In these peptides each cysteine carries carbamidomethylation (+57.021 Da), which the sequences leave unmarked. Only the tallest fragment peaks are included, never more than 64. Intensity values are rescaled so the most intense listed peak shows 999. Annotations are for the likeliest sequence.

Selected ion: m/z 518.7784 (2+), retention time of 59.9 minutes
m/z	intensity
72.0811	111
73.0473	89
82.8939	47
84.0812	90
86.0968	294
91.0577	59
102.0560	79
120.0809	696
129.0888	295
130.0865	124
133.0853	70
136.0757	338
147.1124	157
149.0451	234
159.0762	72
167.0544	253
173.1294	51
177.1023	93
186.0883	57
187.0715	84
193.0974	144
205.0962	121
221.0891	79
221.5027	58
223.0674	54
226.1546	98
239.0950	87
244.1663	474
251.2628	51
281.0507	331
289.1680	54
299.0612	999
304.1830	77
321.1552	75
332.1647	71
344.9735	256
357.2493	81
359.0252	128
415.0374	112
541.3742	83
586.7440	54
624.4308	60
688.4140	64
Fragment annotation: 147.1124 y1; 244.1663 y2; 357.2493 y3; 541.3742 y5; 688.4140 y6; 186.0883 b3; 130.0865 y1-NH3; 226.1546 y2-H2O; 332.1647 int(M(+15.99)IA); 84.0812 K-NH3 immonium; 86.0968 L/I immonium; 136.0757 Y immonium
Putative IDs: {"AGGYM(+15.99)IALPK": "confident, 99%"}
PTMs: oxidation on M5; Formula: C47H77N11O13S; Precursor mass error: -0.1 ppm; Matched intensity: 28%; Bond coverage: 6 of 9; Protein match: ATP-dependent zinc metalloprotease FtsH (ftsH, O69076); Residues: 477-486; Measured neutral mass: 1035.542 Da; Residues the ladder does not order: A1-G3, I6-A7

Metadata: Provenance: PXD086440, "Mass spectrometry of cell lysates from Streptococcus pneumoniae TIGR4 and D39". The study's record names Streptococcus pneumoniae TIGR4 and Streptococcus pneumoniae D39. Recorded for this sample: strain: TIGR4; genotype: wild type; material: cell lysate; extract: size-exclusion fractions 4-5, >10 kDa, SDS-PAGE band. Proteins were proteolysed with trypsin. Recorded on Q Exactive HF.